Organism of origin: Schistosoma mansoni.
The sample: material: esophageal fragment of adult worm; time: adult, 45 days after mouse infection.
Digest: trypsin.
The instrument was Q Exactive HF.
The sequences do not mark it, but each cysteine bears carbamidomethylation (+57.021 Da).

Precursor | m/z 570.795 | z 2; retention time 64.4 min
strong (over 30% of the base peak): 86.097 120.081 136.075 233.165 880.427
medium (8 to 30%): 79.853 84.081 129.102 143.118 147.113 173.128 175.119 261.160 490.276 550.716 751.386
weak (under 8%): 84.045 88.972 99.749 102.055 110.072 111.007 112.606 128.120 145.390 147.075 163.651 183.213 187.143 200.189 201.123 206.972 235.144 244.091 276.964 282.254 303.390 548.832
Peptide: FLENFPAFR - fairly confident, 95%
PTMs: none | Chemical formula: C56H77N13O13 | Calculated monoisotopic mass: 1139.5764 Da | Matched intensity: 61% | Protein match: Vacuolar protein sorting-associated, putative (C4QPU2) | Species: Schistosoma mansoni | Neutral mass: 1139.575 Da
Labelled peaks: 175.119 (y1) | 490.276 (y4) | 751.386 (y6) | 880.427 (y7) | 261.160 (b2) | 233.165 (a2) | 244.091 (int. EN) | 84.045 (imm. E-H2O) | 86.097 (imm. L/I) | 102.055 (imm. E) | 120.081 (imm. F)